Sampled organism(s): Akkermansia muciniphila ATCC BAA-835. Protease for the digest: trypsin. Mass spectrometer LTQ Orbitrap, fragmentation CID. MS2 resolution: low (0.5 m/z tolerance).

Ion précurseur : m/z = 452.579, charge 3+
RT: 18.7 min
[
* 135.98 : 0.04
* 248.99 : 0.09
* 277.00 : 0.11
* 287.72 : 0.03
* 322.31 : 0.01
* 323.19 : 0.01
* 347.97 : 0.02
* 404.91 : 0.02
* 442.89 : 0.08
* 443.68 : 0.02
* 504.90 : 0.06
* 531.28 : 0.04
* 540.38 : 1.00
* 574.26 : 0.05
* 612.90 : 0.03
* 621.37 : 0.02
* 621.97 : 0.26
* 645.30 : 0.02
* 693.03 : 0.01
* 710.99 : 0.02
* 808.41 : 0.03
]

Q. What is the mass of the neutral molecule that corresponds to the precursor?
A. 1354.715 Da, found by subtracting 1.00728 from the m/z and multiplying the difference by 3.

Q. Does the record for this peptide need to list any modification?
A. Nope.

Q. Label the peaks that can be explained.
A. 574.26 (y5) | 287.72 (y5++) | 645.30 (y6) | 808.41 (y7) | 504.90 (y9++) | 540.38 (y10++) | 621.97 (y11++) | 277.00 (b2) | 612.90 (y11-H2O++) | 248.99 (a2) | 135.98 (immonium Y)

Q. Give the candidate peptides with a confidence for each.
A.
  LYATVYAPDKSK (confidence 99%)